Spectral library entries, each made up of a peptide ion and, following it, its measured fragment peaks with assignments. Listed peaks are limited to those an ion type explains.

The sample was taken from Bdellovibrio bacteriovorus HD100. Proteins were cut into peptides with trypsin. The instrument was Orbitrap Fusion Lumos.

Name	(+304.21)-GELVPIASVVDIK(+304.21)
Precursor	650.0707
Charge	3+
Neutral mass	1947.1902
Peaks
* [183.149,8] = internal PI-CO
* [211.144,7] = internal PI
* [215.102,1] = internal VD
* [282.181,11] = internal PIA
* [305.214,2] = intact tag
* [314.171,1] = internal VVD
* [369.212,5] = internal PIAS
* [451.320,26] = y1
* [491.279,6] = b2
* [564.404,18] = y2
* [576.369,2] = a3
* [604.362,28] = b3
* [661.419,1] = y3-H2O
* [675.435,5] = a4
* [679.431,25] = y3
* [685.419,3] = b4-H2O
* [703.431,100] = b4
* [778.499,22] = y4
* [877.565,2] = y5
* [913.568,4] = b6
* [964.599,3] = y6
* [984.605,2] = b7
* [1035.636,1] = y7
* [1053.625,9] = b8-H2O
* [1071.633,1] = b8
Match probability: 99%

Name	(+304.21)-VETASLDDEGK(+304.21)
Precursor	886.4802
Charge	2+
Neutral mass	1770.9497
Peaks
* [305.215,64] = intact tag
* [376.287,69] = a1
* [404.283,100] = b1
* [451.319,48] = y1
* [508.342,82] = y2
* [533.324,54] = b2
* [634.370,57] = b3
* [637.383,51] = y3
* [705.408,42] = b4
* [752.412,75] = y4
* [792.439,40] = b5
* [867.437,34] = y5
* [877.977,56] = precursor-NH3++
* [905.529,20] = b6
* [980.522,24] = y6
* [1020.549,41] = b7
* [1067.552,45] = y7
* [1135.579,27] = b8
* [1239.625,19] = y9
* [1264.614,16] = b9
* [1368.675,24] = y10
Match probability: 99%

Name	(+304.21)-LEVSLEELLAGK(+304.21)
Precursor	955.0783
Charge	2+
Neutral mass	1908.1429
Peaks
* [305.215,28] = intact tag
* [418.298,35] = b1
* [451.321,23] = y1
* [508.340,100] = y2
* [547.342,69] = b2
* [579.378,79] = y3
* [618.416,27] = a3
* [646.412,60] = b3
* [692.463,60] = y4
* [733.442,31] = b4
* [805.543,26] = y5
* [846.526,32] = b5
* [934.589,27] = y6
* [975.570,55] = b6
* [1063.631,31] = y7
* [1104.613,81] = b7
* [1217.695,72] = b8
* [1263.750,26] = y9
* [1330.779,44] = b9
* [1401.815,23] = b10
Match probability: 99%

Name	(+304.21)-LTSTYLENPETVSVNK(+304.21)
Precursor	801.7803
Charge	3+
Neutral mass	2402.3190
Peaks
* [305.214,20] = intact tag
* [310.139,44] = internal PET-H2O
* [328.150,16] = internal PET
* [418.299,13] = b1
* [451.320,39] = y1
* [519.345,8] = b2
* [565.362,100] = y2
* [606.380,7] = b3
* [664.432,29] = y3
* [689.415,18] = b4-H2O
* [707.426,35] = b4
* [751.462,68] = y4
* [842.494,9] = a5
* [850.528,13] = y5
* [852.473,11] = b5-H2O
* [870.487,66] = b5
* [951.580,10] = y6
* [983.571,37] = b6
* [1112.616,50] = b7
* [1177.676,7] = y8
* [1209.634,8] = b8-NH3
* [1226.657,47] = b8
Match probability: 99%

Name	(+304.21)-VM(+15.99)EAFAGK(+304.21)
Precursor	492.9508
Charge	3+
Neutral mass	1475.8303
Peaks
* [305.214,57] = intact tag
* [376.288,17] = a1
* [404.282,70] = b1
* [451.319,100] = y1
* [508.344,82] = y2
* [551.317,27] = b2
* [579.380,44] = y3
* [680.364,66] = b3
* [726.446,23] = y4
* [751.397,36] = b4
Match probability: 99%